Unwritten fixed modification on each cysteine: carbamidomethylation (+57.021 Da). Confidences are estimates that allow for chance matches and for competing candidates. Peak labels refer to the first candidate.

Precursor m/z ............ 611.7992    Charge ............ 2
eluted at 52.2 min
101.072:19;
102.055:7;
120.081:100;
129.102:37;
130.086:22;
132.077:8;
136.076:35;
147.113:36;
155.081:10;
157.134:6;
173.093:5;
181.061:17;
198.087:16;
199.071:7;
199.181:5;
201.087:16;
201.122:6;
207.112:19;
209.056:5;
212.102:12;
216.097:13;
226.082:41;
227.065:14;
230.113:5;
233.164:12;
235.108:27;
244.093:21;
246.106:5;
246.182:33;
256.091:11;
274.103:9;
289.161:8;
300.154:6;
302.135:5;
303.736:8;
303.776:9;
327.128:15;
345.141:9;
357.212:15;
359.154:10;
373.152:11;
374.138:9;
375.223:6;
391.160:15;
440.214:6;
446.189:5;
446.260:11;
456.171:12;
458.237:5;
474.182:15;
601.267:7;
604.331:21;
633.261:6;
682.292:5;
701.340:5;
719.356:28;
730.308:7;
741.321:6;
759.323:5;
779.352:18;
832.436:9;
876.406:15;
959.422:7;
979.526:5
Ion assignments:
101.072 a1
102.055 imm E
120.081 imm F
129.102 y1-H2O
130.086 y1-NH3
147.113 y1
155.081 int(TA-H2O)
173.093 int(TA)
201.087 int(AE)
212.102 int(GTA-H2O)
216.097 a2
226.082 b2-H2O
227.065 b2-NH3
230.113 int(GTA)
244.093 b2
246.182 y2
256.091 int(DGT-H2O)
274.103 int(DGT)
300.154 int(AEV)
302.135 int(TAE)
345.141 int(DGTA)
357.212 y3-H2O
359.154 int(GTAE)
373.152 b3-H2O
374.138 b3-NH3
375.223 y3
391.160 b3
446.260 y4
601.267 b5-H2O
604.331 y6
701.340 y7-H2O
719.356 y7
759.323 b7-H2O
832.436 y8
Best match: QDFIDGTAEVK - 0.99
Elemental formula: C53H83N13O20; Calculated mass: 1221.5877 Da; Precursor error: -3.2 ppm; Intensity explained: 65%; Backbone bonds with an ion: 8 of 10; Protein: Apolipophorins (apolpp, Q9V496); Measured neutral mass: 1221.584 Da; Order not shown by the fragments: Q1-D2, G6-T7

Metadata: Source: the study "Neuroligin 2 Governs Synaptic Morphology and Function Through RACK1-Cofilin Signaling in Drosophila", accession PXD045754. The sample was sourced from Drosophila melanogaster. Sample conditions: extract: affinity pull-down. Peptides were produced with trypsin as the protease. Fragmentation: HCD; instrument: Q Exactive.